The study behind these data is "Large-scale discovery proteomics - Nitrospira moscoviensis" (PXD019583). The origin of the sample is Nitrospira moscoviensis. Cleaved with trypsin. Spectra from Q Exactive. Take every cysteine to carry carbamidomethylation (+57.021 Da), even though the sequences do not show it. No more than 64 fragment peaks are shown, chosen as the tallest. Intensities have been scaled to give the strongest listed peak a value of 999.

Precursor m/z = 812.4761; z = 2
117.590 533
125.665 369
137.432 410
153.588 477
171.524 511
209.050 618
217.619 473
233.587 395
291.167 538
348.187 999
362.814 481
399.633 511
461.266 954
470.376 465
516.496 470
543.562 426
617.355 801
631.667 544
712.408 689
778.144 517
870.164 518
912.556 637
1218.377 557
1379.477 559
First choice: RLQEGKPVVGVLGGSK
Confidence in the match: 0.90
Precursor error: -5.6 ppm | Protein match: N5-carboxyaminoimidazole ribonucleotide mutase (purE, A0A0K2GI72) | Position in protein: 18-33 | Taxon: Nitrospira moscoviensis | Observed mass: 1622.938 Da
Fragment annotation: 291.167 [y3], 348.187 [y4], 461.266 [y5], 617.355 [y7], 912.556 [y10], 712.408 [b6]